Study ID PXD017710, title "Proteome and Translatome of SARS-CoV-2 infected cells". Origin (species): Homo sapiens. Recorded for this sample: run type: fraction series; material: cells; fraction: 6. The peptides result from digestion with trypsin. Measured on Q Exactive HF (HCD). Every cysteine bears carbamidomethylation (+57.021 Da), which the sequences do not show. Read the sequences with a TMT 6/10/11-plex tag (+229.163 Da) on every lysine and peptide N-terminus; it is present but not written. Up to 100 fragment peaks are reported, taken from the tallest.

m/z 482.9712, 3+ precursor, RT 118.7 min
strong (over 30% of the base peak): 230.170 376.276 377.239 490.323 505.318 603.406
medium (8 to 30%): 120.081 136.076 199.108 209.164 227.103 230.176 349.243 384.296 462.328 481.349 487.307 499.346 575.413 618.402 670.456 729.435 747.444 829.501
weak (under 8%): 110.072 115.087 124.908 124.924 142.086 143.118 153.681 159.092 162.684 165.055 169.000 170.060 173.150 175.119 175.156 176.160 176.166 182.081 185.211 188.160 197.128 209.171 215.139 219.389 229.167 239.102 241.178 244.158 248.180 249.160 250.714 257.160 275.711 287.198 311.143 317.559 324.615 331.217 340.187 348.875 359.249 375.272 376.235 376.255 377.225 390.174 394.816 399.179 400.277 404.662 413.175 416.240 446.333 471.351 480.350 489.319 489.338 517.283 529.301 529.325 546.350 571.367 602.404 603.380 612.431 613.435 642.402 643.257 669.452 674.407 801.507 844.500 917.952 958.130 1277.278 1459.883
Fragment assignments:
immonium F 120.081
internal-PE-CO 199.108
internal-PE 227.103
intact tag 230.170
y2-H2O^2 244.158
internal-LPE 340.187
a1 349.243
y1-NH3 359.249
y1 376.276
b1 377.239
a2 462.328
y2-H2O 487.307
b2 490.323
y2 505.318
a3 575.413
b3 603.406
y3 618.402
y4-H2O 729.435
y4 747.444
a5 801.507
b5 829.501
y5 844.500
Assignment: FLLPELEK 99%
Modified residues: only the fixed ones; Chemical formula: C64[13C]8H117N11[15N]2O17; Theoretical neutral mass: 1445.8899 Da; Backbone bonds with an ion: 7 of 7; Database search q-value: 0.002; Measured neutral mass: 1445.892 Da; Order not shown by the fragments: none